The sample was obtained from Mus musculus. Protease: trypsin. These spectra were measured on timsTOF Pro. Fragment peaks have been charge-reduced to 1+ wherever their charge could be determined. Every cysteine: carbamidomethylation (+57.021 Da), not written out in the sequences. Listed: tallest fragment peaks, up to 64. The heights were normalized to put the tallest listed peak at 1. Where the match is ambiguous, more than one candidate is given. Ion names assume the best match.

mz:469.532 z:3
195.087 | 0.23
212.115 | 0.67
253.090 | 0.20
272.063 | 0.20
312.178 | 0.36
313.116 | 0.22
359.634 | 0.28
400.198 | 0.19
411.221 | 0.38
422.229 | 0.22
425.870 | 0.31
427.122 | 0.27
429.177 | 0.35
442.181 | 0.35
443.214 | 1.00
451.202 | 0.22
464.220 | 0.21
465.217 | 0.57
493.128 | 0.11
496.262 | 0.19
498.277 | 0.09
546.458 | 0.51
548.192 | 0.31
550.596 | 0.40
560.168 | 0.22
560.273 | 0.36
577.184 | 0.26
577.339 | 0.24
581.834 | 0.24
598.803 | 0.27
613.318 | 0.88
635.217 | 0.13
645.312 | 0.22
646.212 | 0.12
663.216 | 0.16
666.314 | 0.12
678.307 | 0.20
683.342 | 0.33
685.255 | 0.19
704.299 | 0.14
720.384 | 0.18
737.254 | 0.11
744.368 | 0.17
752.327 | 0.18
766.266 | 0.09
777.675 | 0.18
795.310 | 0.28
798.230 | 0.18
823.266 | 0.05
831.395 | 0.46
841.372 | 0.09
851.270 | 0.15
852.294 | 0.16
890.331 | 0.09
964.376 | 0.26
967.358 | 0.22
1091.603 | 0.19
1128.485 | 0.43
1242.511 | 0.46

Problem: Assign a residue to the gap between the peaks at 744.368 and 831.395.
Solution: The peaks are 87.027 apart, matching serine (S) with residue mass 87.032.

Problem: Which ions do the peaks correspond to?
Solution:
mz,ion
312.178,y2
443.214,y3
613.318,y5
744.368,y6
831.395,y7
1128.485,y9
663.216,b5
851.270,b7
964.376,b8
548.192,internal-YCHS

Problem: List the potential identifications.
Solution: DYCHSMGIMHR
Match probability: 99%

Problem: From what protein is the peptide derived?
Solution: Casein kinase II subunit alpha (Csnk2a1, Q60737), residues 145 to 155.